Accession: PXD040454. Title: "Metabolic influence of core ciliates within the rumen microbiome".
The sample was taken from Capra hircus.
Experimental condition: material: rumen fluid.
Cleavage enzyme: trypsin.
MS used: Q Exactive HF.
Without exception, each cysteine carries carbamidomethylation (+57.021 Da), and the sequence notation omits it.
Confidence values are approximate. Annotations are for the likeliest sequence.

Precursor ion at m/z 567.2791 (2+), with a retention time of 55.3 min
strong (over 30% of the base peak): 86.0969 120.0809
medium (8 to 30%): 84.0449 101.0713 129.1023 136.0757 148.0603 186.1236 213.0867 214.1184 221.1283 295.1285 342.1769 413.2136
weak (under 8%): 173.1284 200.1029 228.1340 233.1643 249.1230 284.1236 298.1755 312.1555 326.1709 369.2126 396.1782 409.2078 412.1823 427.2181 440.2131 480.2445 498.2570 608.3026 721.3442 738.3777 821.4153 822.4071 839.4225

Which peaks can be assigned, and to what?
84.0449,imm. E-H2O
86.0969,imm. L/I
101.0713,imm. Q
120.0809,imm. F
148.0603,y1
186.1236,a2
200.1029,internal QA
213.0867,internal PD
214.1184,b2
221.1283,internal TF-CO
228.1340,internal VQ
249.1230,internal TF
284.1236,internal APD
295.1285,y2
326.1709,internal PDI
342.1769,b3
396.1782,y3
412.1823,internal QAPD
413.2136,b4
427.2181,internal PDIT
721.3442,y6
738.3777,b7
821.4153,b8-H2O
839.4225,b8

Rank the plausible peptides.
#1 NVQAPDITFE (0.99)